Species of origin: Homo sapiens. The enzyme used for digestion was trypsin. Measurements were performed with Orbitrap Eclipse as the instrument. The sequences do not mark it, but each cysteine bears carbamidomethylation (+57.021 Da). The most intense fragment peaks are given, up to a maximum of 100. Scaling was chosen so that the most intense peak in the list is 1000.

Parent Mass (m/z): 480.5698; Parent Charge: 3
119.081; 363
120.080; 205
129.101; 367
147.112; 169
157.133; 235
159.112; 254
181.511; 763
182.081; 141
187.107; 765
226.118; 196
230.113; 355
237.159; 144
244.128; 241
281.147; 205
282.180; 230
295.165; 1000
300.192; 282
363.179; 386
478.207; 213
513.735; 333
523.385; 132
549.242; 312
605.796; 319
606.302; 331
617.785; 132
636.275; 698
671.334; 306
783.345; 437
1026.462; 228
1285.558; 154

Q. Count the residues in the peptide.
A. Residue count: 13.

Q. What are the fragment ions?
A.
y_3 +GMR: 363.179
y_4 +D: 478.207
y_5 +A: 549.242
y_6 +S: 636.275
y_7 +F: 783.345
y_9 +DK: 1026.462
y_9++: 513.735
y_11++ +AI: 605.796
b_2 +TQ: 230.113
immonium F: 120.080
y_11++ isotope: 606.302

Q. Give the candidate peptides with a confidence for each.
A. TQAIDKFSADGMR
Confidence: 0.99

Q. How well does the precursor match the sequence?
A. The m/z calculates to 480.5698, so the error is +0.1 ppm.

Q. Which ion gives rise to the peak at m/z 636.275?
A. Peak m/z 636.275 -> y_6: the last 6 residues (SADGMR), charge 1+.

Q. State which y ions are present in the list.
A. y3, y4, y5, y6, y7, y9 and y11.

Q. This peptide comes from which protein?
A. Leucine--tRNA ligase, cytoplasmic (LARS1, Q9P2J5), residues 728 to 740.